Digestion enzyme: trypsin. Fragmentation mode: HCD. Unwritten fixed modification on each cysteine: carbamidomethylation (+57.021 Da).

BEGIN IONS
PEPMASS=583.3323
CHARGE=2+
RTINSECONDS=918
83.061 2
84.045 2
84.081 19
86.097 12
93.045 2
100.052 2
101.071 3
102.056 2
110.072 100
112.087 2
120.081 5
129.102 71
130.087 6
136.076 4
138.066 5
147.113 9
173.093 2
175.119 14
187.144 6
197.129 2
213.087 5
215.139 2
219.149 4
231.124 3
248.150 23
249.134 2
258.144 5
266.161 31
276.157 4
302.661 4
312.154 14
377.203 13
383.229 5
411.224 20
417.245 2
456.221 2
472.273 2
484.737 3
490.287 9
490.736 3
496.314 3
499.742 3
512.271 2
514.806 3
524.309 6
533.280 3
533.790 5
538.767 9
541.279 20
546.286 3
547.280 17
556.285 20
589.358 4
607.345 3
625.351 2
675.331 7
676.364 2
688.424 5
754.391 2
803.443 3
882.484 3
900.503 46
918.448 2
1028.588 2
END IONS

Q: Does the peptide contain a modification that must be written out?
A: No, none to report.

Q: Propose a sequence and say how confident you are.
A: HKPDVVITEK
Assignment confidence: near certain
Lower-ranked matches: -

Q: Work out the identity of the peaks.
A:
mz,ion
84.05,imm(E-H2O)
84.08,imm(K-NH3)
86.10,imm(L/I)
102.06,imm(E)
110.07,imm(H)
129.10,y1-H2O
130.09,y1-NH3
147.11,y1
187.14,IT-CO internal
197.13,IT-H2O internal
213.09,PD internal
215.14,IT internal
248.15,b2-H2O
249.13,b2-NH3
258.14,y2-H2O
266.16,b2
276.16,y2
312.15,PDV internal
377.20,y3
411.22,PDVV internal
472.27,y4-H2O
490.29,y4
514.81,y9(2+)
524.31,PDVVI internal
589.36,y5
625.35,PDVVIT internal
688.42,y6
900.50,y8

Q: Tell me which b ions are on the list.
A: b2.